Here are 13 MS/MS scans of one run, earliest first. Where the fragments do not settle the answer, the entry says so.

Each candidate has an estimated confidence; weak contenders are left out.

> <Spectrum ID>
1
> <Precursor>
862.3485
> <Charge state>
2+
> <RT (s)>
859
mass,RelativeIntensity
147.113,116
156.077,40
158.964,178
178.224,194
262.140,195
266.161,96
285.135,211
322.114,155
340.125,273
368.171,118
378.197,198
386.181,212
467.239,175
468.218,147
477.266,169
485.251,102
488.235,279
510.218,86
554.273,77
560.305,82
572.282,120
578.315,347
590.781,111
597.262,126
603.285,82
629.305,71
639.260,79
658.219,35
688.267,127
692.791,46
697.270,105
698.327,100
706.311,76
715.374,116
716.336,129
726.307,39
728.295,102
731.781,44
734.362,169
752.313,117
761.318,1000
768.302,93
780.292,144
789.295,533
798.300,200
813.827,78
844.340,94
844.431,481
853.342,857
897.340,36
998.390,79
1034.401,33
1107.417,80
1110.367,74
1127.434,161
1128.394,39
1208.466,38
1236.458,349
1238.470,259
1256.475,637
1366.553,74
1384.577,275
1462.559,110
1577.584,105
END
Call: SDHKEETEEEPEDK with a sodium ion in place of a proton (+21.982 Da); the site is not settled
Confidence in the match: 0.90
Competing matches: nothing close
Protein: Nuclear receptor corepressor 2 (Ncor2, Q9WU42)
Position in protein: 863-876
Protein's organism: Mus musculus
Fragment assignments: 147.113 is y1, 262.140 is y2, 266.161 is int HK, 322.114 is b3-H2O, 340.125 is b3, 468.218 is b4, 488.235 is y4, 597.262 is b5, 639.260 is y5, 692.791 is y11++, 726.307 is b6, 731.781 is b12++, 752.313 is y12-H2O++, 761.318 is y12++, 768.302 is y6, 780.292 is b13-H2O++, 789.295 is b13++, 853.342 is precursor-H2O++, 897.340 is y7, 998.390 is y8, 1127.434 is y9, 1208.466 is a10, 1236.458 is b10, 1238.470 is y10-H2O, 1256.475 is y10, 1366.553 is y11-H2O, 1384.577 is y11, 1462.559 is b12, 1577.584 is b13

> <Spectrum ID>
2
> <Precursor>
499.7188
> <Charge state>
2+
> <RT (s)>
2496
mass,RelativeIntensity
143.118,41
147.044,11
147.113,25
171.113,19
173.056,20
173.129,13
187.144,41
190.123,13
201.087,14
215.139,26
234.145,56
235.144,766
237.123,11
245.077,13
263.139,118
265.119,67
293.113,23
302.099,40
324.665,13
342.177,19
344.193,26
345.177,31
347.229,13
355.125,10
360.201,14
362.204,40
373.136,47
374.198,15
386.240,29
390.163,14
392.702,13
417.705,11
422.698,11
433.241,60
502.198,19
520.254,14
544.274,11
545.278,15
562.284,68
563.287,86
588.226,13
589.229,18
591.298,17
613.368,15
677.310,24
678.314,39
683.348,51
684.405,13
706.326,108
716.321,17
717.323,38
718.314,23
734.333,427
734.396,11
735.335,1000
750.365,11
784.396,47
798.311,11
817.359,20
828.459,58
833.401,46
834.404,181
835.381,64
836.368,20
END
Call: YEDEDSLK
Confidence in the match: 0.80
Competing matches: anything else - 0.20
Fragment assignments: 147.113 is y1, 265.119 is a2, 293.113 is b2, 347.229 is y3, 591.298 is y5, 706.326 is y6, 817.359 is y7-H2O

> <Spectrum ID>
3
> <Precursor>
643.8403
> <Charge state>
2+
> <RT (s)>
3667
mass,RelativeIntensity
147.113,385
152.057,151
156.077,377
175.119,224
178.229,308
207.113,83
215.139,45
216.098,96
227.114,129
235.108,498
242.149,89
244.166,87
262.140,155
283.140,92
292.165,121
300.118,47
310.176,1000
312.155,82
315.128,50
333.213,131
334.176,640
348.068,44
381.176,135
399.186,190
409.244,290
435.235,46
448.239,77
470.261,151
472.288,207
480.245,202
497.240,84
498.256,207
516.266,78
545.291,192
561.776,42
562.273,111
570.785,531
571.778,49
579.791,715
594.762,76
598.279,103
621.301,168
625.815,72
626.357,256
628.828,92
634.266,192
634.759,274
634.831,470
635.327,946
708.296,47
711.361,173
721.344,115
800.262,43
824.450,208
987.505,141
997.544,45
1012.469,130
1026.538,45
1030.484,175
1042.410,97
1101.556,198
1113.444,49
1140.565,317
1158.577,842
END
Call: not identified

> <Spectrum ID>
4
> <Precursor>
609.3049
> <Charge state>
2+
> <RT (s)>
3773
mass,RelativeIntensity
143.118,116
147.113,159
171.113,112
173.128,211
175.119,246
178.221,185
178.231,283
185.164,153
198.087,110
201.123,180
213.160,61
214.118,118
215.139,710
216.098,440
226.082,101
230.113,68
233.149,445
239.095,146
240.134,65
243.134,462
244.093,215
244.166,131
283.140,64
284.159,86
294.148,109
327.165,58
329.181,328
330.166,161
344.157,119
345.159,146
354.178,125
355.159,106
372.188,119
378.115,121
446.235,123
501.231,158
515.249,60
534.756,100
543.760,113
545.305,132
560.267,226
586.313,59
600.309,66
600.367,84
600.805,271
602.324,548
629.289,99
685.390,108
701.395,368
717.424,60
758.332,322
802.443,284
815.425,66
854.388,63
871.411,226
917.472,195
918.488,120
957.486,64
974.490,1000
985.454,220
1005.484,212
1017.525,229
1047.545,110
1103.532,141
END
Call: NEKEQELNTL
Confidence in the match: 0.99
Competing matches: nothing close
Mods: none
Theoretical neutral mass: 1216.5935 Da
Protein: DNA topoisomerase 2-alpha (Top2a, Q01320)
Position in protein: 1146-1155
Protein's organism: Mus musculus
Fragment assignments: 215.139 is y2-H2O, 216.098 is a2, 226.082 is b2-H2O, 233.149 is y2, 244.093 is b2, 329.181 is y3-H2O, 330.166 is y3-NH3, 354.178 is b3-H2O, 355.159 is b3-NH3, 372.188 is b3, 501.231 is b4, 515.249 is int EKEQ, 534.756 is b9-H2O++, 543.760 is b9++, 629.289 is b5, 758.332 is b6, 854.388 is b7-NH3, 871.411 is b7, 957.486 is y8-NH3, 985.454 is b8

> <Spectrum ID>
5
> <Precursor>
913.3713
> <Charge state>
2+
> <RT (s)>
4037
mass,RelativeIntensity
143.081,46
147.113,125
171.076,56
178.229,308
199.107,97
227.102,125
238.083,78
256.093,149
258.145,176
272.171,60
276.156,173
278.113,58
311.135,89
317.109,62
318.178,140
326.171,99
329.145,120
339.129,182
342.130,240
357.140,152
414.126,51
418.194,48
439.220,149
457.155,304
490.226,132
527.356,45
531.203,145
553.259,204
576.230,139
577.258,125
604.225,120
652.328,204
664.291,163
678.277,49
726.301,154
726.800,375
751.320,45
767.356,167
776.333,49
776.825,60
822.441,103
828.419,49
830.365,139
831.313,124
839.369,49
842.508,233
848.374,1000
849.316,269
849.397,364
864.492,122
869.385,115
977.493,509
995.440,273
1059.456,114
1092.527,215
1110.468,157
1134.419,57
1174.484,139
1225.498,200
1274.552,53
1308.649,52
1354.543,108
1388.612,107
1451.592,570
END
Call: EGSTPEDDFPSSSGN[Deamidated]GNK
Confidence in the match: 0.95
Competing matches: nothing close
Mods: deamidation on N15
Theoretical neutral mass: 1824.7286 Da
Protein: Pre-mRNA-splicing regulator WTAP (Wtap, Q9ER69)
Position in protein: 295-312
Protein's organism: Mus musculus
Fragment assignments: 147.113 is y1, 256.093 is b3-H2O, 317.109 is int SGN[Deamidated]G, 318.178 is y3, 342.130 is int PED, 357.140 is b4-H2O, 457.155 is int PEDD, 490.226 is y5, 531.203 is int PSSSGN[Deamidated], 577.258 is y6, 604.225 is int PEDDF, 664.291 is y7, 726.301 is y14++, 751.320 is y8, 776.825 is y15++, 830.365 is y9-H2O, 848.374 is y9, 995.440 is y10, 1110.468 is y11, 1225.498 is y12, 1354.543 is y13, 1451.592 is y14

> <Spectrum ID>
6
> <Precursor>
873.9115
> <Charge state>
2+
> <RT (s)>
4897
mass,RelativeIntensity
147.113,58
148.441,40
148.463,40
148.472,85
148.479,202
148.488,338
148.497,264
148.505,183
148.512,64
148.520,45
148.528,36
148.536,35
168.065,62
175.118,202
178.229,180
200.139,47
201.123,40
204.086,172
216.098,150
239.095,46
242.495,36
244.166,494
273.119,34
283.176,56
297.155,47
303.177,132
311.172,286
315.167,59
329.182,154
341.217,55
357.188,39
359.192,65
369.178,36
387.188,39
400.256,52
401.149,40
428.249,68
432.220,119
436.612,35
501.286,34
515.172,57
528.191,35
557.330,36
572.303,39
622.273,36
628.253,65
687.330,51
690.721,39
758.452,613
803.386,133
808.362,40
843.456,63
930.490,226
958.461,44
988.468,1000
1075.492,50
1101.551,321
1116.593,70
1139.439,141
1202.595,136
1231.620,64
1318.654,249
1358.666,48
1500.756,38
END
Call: LSDDNTIGQEEIQ[Deamidated]QR
Confidence in the match: 0.95
Competing matches: nothing close
Mods: deamidation on Q13
Theoretical neutral mass: 1745.8068 Da
Protein: Spectrin alpha chain, non-erythrocytic 1 (Sptan1, P16546)
Position in protein: 1830-1844
Protein's organism: Mus musculus
Fragment assignments: 175.118 is y1, 201.123 is b2, 303.177 is y2, 311.172 is int NTI-H2O, 329.182 is int NTI, 432.220 is y3, 528.191 is b5-NH3, 628.253 is b6-H2O, 803.386 is y6, 808.362 is y14-H2O++, 988.468 is y8, 1101.551 is y9, 1202.595 is y10

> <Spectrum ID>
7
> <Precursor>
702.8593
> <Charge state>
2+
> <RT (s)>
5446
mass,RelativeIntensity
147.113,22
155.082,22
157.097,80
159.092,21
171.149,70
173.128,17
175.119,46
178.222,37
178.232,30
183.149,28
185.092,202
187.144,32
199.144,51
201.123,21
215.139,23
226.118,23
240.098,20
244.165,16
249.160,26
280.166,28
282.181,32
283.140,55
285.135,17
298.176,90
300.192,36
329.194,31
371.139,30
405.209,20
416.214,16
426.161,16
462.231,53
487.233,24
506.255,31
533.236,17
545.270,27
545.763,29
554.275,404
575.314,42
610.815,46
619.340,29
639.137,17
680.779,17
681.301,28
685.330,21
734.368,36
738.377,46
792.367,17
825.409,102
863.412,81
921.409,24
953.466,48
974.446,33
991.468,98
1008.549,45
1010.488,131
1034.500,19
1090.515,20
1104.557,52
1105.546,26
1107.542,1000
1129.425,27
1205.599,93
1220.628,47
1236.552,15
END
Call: SPIPGQSYLGTER
Confidence in the match: 0.99
Competing matches: nothing close
Mods: none
Theoretical neutral mass: 1403.7045 Da
Protein: Nuclear receptor corepressor 1 (Ncor1, Q60974)
Position in protein: 2350-2362
Protein's organism: Mus musculus
Fragment assignments: 155.082 is int PG, 157.097 is a2, 175.119 is y1, 185.092 is b2, 280.166 is b3-H2O, 283.140 is int PGQ, 298.176 is b3, 405.209 is y3, 462.231 is y4, 533.236 is int PGQSY, 545.270 is y10-H2O++, 545.763 is y10-NH3++, 554.275 is y10++, 575.314 is y5, 610.815 is y11++, 738.377 is y6, 825.409 is y7, 953.466 is y8, 1010.488 is y9, 1090.515 is y10-NH3, 1107.542 is y10, 1220.628 is y11

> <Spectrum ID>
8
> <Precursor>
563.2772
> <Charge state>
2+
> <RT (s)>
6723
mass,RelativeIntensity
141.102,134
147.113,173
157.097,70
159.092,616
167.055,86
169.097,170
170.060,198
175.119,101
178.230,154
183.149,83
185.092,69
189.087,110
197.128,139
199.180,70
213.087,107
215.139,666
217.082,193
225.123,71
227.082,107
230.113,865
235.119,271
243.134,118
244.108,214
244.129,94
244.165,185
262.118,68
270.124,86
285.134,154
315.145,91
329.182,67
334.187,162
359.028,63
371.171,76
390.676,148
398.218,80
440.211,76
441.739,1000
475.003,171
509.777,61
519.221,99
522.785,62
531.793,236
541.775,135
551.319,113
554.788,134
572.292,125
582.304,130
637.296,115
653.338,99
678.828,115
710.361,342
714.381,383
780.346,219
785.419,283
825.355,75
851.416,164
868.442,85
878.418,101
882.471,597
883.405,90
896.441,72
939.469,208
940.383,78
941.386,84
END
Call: WGATFPHVPN
Confidence in the match: 0.99
Competing matches: nothing close
Mods: none
Theoretical neutral mass: 1124.5403 Da
Protein: Plasminogen (Plg, P20918)
Position in protein: 127-136
Protein's organism: Mus musculus
Fragment assignments: 159.092 is imm(W), 213.087 is y2-NH3, 230.113 is y2, 244.108 is b2, 315.145 is b3, 329.182 is y3, 334.187 is int PHV, 710.361 is y6, 868.442 is a8, 896.441 is b8, 939.469 is y9

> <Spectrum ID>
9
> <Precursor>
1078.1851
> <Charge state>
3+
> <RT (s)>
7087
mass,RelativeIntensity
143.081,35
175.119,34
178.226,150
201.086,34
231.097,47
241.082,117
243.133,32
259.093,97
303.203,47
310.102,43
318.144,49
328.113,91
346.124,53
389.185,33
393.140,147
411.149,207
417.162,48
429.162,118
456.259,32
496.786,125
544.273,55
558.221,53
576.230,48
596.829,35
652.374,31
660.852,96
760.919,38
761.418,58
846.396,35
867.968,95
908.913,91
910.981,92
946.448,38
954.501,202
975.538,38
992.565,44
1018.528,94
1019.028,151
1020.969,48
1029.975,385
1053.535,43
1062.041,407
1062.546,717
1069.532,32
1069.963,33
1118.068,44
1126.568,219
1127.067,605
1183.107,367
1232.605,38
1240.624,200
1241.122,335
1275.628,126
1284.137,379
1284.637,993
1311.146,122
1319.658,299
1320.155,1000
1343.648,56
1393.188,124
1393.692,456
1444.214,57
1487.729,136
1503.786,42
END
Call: EESTFASDLESQSSNVSIQAEPSRPVPSPR picked at isotope +1
Confidence in the match: 0.99
Competing matches: nothing close
Mods: none
Theoretical neutral mass: 3230.5327 Da
Protein: E3 ubiquitin-protein ligase Topors (Topors, Q80Z37)
Position in protein: 989-1018
Protein's organism: Mus musculus
Fragment assignments: 175.119 is y1, 231.097 is a2, 241.082 is b2-H2O, 259.093 is b2, 328.113 is b3-H2O, 346.124 is b3, 429.162 is b4-H2O, 456.259 is y4, 496.786 is y9++, 576.230 is b5-H2O, 596.829 is y11++, 652.374 is y6, 660.852 is y12++, 760.919 is y14++, 761.418 is y14++ iso1, 910.981 is y17++, 954.501 is y18++, 975.538 is y9-NH3, 992.565 is y9, 1018.528 is y19++, 1019.028 is y19++ iso1, 1053.535 is y20-NH3++, 1062.041 is y20++, 1062.546 is y20++ iso1, 1126.568 is y21++, 1127.067 is y21++ iso1, 1183.107 is y22++, 1240.624 is y23++, 1241.122 is y23++ iso1, 1275.628 is y24-NH3++, 1284.137 is y24++, 1284.637 is y24++ iso1, 1311.146 is y25-NH3++, 1319.658 is y25++, 1320.155 is y25++ iso1, 1393.188 is y26++, 1393.692 is y26++ iso1, 1503.786 is y14-NH3

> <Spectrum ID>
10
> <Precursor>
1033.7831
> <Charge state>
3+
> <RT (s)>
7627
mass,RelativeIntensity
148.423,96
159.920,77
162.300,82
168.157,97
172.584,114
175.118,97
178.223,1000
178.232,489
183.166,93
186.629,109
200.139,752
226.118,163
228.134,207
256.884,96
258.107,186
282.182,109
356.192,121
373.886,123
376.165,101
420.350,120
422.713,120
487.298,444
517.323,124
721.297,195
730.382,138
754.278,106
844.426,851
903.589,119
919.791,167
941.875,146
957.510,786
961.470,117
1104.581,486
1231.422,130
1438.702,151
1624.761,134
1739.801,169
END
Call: NLQEEM[Oxidation]EEGHFDADGNYFLNQDAQIR
Confidence in the match: 0.90
Competing matches: nothing close
Mods: oxidation on M6
Theoretical neutral mass: 3098.3312 Da
Protein: CD2 antigen cytoplasmic tail-binding protein 2 (Cd2bp2, Q9CWK3)
Position in protein: 90-115
Protein's organism: Mus musculus
Fragment assignments: 175.118 is y1, 200.139 is a2, 228.134 is b2, 258.107 is int QE, 356.192 is b3, 422.713 is y7++, 487.298 is y4, 730.382 is y6, 844.426 is y7, 957.510 is y8, 1104.581 is y9, 1438.702 is y12, 1624.761 is y14, 1739.801 is y15

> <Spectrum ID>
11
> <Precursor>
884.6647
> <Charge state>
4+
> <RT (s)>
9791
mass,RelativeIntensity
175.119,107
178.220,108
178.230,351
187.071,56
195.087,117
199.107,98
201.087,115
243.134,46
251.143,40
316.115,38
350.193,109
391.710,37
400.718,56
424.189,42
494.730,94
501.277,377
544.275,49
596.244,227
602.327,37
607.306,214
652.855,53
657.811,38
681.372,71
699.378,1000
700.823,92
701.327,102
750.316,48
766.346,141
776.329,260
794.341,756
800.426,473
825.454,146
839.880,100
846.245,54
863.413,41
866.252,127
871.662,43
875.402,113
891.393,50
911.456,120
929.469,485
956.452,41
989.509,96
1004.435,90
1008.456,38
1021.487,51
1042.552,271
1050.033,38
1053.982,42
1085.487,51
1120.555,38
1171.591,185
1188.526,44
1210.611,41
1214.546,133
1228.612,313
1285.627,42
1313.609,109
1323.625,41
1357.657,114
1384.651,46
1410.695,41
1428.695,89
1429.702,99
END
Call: AQGSHDPTPPPSLDMFAEEVAEGELETPTPTQR picked at isotope +1
Confidence in the match: 0.99
Competing matches: nothing close
Mods: none
Theoretical neutral mass: 3533.6257 Da
Protein: CD2 antigen cytoplasmic tail-binding protein 2 (Cd2bp2, Q9CWK3)
Position in protein: 237-269
Protein's organism: Mus musculus
Fragment assignments: 175.119 is y1, 187.071 is int EG, 199.107 is int PT, 201.087 is int AE, 243.134 is int EL, 251.143 is y4++, 316.115 is int EGE, 350.193 is y6++, 391.710 is y7-H2O++, 400.718 is y7++, 494.730 is b10++, 501.277 is y4, 596.244 is b6, 602.327 is y5, 607.306 is int PPPSLD, 681.372 is y6-H2O, 699.378 is y6, 700.823 is b14++, 701.327 is b14++ iso1, 766.346 is b15++, 776.329 is b8-H2O, 794.341 is b8, 800.426 is y7, 839.880 is b16++, 875.402 is b17++, 891.393 is b9, 911.456 is y8-H2O, 929.469 is y8, 1004.435 is b19++, 1042.552 is y9, 1053.982 is b20++, 1085.487 is b11, 1171.591 is y10, 1210.611 is y11-H2O, 1228.612 is y11, 1285.627 is b13, 1313.609 is y24-H2O++, 1357.657 is y12, 1410.695 is y13-H2O, 1428.695 is y13, 1429.702 is y13 iso1

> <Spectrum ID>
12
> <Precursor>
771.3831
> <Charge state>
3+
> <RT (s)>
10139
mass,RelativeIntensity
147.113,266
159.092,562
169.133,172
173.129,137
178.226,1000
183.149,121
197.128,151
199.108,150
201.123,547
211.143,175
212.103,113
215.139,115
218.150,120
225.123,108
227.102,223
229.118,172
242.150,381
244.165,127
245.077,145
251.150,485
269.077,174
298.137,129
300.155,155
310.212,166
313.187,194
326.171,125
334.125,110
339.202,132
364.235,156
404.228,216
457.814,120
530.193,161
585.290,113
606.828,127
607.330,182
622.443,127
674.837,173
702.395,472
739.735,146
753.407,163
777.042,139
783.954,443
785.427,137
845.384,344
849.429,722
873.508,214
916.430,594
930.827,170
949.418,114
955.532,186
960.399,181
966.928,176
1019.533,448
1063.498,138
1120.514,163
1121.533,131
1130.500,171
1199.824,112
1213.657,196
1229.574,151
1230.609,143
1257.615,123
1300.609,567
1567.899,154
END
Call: KPLEC[Methylthio]LDAFGATGIM[Oxidation]GLQWAK picked at isotope +1
Confidence in the match: 0.99
Competing matches: nothing close
Mods: methylthio (MMTS) blocking on C5 and oxidation on M15
Theoretical neutral mass: 2310.1211 Da
Protein: tRNA (guanine(27)-N(2))-dimethyltransferase (Trmt1l, A2RSY6)
Position in protein: 272-292
Protein's organism: Mus musculus
Fragment assignments: 147.113 is y1, 159.092 is imm(W), 201.123 is y2-NH3, 218.150 is y2, 300.155 is int LDA, 404.228 is y3, 702.395 is y6, 785.427 is y7-CH4SO, 845.384 is b7, 849.429 is y7, 916.430 is b8, 955.532 is y9-CH4SO, 1019.533 is y9, 1063.498 is b9, 1120.514 is b10

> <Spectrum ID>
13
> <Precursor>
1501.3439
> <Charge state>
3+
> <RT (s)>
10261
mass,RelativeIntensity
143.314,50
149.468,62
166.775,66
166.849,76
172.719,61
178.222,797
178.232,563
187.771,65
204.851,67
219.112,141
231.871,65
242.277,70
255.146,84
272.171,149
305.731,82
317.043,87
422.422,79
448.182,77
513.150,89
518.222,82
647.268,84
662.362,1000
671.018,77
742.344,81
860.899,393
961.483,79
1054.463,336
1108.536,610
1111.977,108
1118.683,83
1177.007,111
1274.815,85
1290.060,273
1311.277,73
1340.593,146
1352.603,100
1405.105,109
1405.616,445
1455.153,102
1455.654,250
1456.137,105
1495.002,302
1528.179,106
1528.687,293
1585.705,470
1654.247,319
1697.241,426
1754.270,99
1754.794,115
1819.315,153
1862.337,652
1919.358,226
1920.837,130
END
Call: FAESTEISELSHN[Deamidated]FVMVNLEDEEEPRDEDFSPDGGYIPR picked at isotope +1
Confidence in the match: 0.55
Competing matches: FAESTEISELSHNFVMVNLEDEEEPRDEDFSPDGGYIPR picked at isotope +2 - 0.20; FAESTEISELSHNFVMVN[Deamidated]LEDEEEPRDEDFSPDGGYIPR picked at isotope +1 - 0.15
Protein: Thioredoxin domain-containing protein 12 (Txndc12, Q9CQU0)
Position in protein: 74-112
Protein's organism: Mus musculus
Fragment assignments for the leading candidate: 219.112 is b2, 255.146 is y2-NH3, 272.171 is y2, 518.222 is b5-H2O, 647.268 is b6-H2O, 662.362 is y6, 860.899 is y15++, 961.483 is y9, 1054.463 is y18++, 1108.536 is y10, 1111.977 is y19++, 1290.060 is y22++, 1352.603 is y12, 1405.105 is y24++, 1405.616 is y24++ iso1, 1495.002 is precursor-H2O+++, 1528.179 is y26++, 1528.687 is y26++ iso1, 1585.705 is y27++, 1654.247 is y28++, 1697.241 is b29++, 1754.270 is y30++, 1862.337 is y32++

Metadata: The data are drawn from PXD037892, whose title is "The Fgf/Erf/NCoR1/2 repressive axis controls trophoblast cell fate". This one is from Mus musculus. The sample: strain: TSGFP trophoblast stem cell line; material: trophoblast stem cells; genotype: Tbl1x-3xFlag overexpression; treatment: PD0325901; dose: 3 µM; extract: anti-FLAG co-immunoprecipitation of nuclear extract, on-bead digest; method: Orbitrap Fusion Lumos. Cleaved with trypsin. MS2 fragmentation method: HCD.